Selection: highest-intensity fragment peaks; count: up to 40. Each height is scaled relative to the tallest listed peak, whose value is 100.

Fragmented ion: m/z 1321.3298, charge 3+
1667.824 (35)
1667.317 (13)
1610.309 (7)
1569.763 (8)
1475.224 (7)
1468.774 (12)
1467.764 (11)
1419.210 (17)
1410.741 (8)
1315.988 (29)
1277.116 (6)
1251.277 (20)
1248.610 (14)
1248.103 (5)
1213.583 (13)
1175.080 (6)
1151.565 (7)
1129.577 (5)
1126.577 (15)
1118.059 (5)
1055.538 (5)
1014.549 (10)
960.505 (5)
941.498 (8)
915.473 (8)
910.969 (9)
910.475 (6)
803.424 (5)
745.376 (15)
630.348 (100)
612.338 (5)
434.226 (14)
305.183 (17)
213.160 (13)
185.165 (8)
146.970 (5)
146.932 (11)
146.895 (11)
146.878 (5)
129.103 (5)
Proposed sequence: VIIGEGEKDNAPMLFNGEEVGTGHGPALDVAVDPVEGTK (probable)
Modifications: none; Elemental formula: C172H273N45O60S; Monoisotopic mass: 3960.9415 Da; From protein: Fructose-1,6-bisphosphatase (glpX, Q72BU5); Location: 56-94
Ion assignments:
305.183,y3 +GTK
434.226,y4 +E
630.348,y6 +PV
745.376,y7 +D
915.473,y9 +AV
1014.549,y10 +V
1129.577,y11 +D
1410.741,y14 +PAL
213.160,b2 +VI
941.498,b9
1055.538,b10 +N
1126.577,b11 +A
1467.764,b14 +PML
1248.103,b24++
129.103,y1-H2O
612.338,y6-H2O
185.165,a2
1468.774,b14 M+1

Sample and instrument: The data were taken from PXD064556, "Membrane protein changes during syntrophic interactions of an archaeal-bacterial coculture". Species listed for the study: Nitratidesulfovibrio vulgaris str. Hildenborough and Methanococcus maripaludis S2. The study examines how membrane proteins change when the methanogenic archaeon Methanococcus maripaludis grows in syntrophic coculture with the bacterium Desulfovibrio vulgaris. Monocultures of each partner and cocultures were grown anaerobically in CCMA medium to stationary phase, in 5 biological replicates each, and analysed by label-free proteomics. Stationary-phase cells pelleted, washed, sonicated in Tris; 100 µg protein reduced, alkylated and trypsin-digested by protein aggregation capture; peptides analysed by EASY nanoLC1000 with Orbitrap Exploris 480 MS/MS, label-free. Enzymatic digestion was performed using trypsin. Spectra from Orbitrap Exploris 480, fragmentation method HCD.